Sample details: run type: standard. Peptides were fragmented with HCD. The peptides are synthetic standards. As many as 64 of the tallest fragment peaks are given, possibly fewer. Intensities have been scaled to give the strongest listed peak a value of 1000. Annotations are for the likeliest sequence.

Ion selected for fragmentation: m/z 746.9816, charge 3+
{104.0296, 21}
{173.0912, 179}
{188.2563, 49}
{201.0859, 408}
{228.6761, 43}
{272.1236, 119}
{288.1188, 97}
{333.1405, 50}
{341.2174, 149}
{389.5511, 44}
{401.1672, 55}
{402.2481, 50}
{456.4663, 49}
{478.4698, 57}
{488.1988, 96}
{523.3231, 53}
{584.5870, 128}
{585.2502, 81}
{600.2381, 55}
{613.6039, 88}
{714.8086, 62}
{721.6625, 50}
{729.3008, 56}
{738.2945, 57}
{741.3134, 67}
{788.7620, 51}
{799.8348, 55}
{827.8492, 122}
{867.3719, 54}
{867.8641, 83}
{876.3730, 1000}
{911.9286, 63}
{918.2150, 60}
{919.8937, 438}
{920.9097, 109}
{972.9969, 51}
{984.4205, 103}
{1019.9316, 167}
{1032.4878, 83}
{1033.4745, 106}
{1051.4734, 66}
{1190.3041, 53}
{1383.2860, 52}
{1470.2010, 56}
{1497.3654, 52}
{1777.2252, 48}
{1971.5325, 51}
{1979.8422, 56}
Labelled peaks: 173.0912 -> a2, 201.0859 -> b2, 272.1236 -> b3, 288.1188 -> AES internal, 341.2174 -> y3, 401.1672 -> b4, 488.1988 -> b5, 585.2502 -> b6, 741.3134 -> parent-NH3³⁺, 827.8492 -> y17²⁺, 867.3719 -> y18-H2O²⁺, 867.8641 -> y18-NH3²⁺, 876.3730 -> y18²⁺, 919.8937 -> y19²⁺, 984.4205 -> y20²⁺, 1019.9316 -> y21²⁺, 1033.4745 -> y10-H2O, 1051.4734 -> y10
Hits:
1. AEAESPGGASESDQDGGHESPPK - 90%
Modified residues: none
Chemical formula: C89H135N27O41
Theoretical neutral mass: 2237.9309 Da
Precursor mass error: -3.5 ppm
Matched intensity: 66%
Measured neutral mass: 2237.923 Da
Residues whose order the peaks leave open: A1-E2, G7-D13, Q14-S20, P21-K23